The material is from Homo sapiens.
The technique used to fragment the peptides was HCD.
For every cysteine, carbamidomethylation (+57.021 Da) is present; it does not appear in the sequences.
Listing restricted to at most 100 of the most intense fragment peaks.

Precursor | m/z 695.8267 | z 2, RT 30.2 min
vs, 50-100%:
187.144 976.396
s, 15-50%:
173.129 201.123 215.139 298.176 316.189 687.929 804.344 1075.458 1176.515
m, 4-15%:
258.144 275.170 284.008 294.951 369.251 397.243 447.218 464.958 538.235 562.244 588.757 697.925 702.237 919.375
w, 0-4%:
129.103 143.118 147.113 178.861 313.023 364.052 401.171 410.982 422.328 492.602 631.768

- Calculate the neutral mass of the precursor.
  1389.639 Da; that is (m/z − 1.00728) times 2.

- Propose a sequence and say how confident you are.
  - TLTVGDGGQDGDQK (99%)

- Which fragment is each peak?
  976.40 y10; 187.14 a2; 215.14 b2; 804.34 y8; 1176.52 y12; 298.18 b3-H2O; 173.13 internal TV-CO; 316.19 b3; 1075.46 y11; 201.12 internal TV; 447.22 y4; 919.38 y9; 562.24 y5; 275.17 y2; 397.24 b4-H2O; 588.76 y12^2; 258.14 y2-NH3; 538.24 y11^2; 147.11 y1; 129.10 y1-H2O

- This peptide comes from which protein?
  CUB and sushi domain-containing protein 2 (CSMD2, Q7Z408), residues 459 to 472.

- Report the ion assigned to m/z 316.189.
  The identity of the m/z 316.189 peak is b3: the first 3 residues (TLT), charge 1+.

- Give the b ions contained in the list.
  b2 and b3.